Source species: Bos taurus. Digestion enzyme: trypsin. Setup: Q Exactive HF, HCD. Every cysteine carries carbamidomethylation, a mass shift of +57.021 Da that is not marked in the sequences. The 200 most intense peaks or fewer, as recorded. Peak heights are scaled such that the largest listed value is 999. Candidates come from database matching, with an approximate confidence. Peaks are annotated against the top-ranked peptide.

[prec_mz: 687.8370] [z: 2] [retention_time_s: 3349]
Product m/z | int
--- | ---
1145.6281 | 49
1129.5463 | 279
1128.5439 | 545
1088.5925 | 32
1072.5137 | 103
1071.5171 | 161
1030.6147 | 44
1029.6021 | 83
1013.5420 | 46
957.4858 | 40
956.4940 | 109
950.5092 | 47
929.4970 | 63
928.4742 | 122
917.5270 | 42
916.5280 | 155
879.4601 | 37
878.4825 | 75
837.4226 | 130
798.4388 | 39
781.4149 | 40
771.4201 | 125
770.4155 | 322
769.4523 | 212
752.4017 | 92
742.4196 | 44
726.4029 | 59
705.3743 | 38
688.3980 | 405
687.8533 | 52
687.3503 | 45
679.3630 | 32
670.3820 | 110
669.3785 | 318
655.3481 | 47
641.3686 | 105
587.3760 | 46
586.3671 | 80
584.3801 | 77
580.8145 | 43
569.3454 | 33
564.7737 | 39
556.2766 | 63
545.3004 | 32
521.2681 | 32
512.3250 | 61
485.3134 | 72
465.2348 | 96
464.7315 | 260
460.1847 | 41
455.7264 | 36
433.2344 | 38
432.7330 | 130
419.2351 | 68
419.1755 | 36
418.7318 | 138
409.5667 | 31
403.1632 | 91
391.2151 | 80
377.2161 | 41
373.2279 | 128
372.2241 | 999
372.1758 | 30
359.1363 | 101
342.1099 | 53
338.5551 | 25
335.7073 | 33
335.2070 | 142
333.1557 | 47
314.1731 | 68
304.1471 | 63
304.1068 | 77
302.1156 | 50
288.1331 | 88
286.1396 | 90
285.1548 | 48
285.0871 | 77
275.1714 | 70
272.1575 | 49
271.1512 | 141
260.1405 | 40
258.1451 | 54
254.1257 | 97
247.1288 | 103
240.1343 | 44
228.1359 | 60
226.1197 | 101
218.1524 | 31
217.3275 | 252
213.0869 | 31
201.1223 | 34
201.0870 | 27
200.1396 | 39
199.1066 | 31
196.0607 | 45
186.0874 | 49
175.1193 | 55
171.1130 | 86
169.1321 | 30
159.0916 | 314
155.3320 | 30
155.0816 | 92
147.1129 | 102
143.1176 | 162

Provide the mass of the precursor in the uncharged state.
1373.659 Da = 2 × (m/z − 1.00728).

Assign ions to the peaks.
  247.1288 y2
  304.1471 y3
  419.1755 y4
  271.1512 b2
  556.2766 b5
  770.4155 b7
  956.4940 b8
  1071.5171 b9
  1128.5439 b10
  564.7737 b10^2
  286.1396 y3-H2O
  254.1257 b2-NH3
  752.4017 b7-H2O
  742.4196 a7
  359.1363 internal-WDG
  403.1632 internal-TWD
  460.1847 internal-TWDG
  159.0916 imm(W)
  272.1575 b2 isotope
  771.4201 b7 isotope
  1072.5137 b9 isotope
  1129.5463 b10 isotope

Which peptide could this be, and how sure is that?
NRPTSITWDGLD
Reliability: 99%
Lower-ranked matches: -

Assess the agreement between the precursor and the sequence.
Error in ppm: +1.4 (calculated m/z 687.8360).

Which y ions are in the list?
y2, y3 and y4.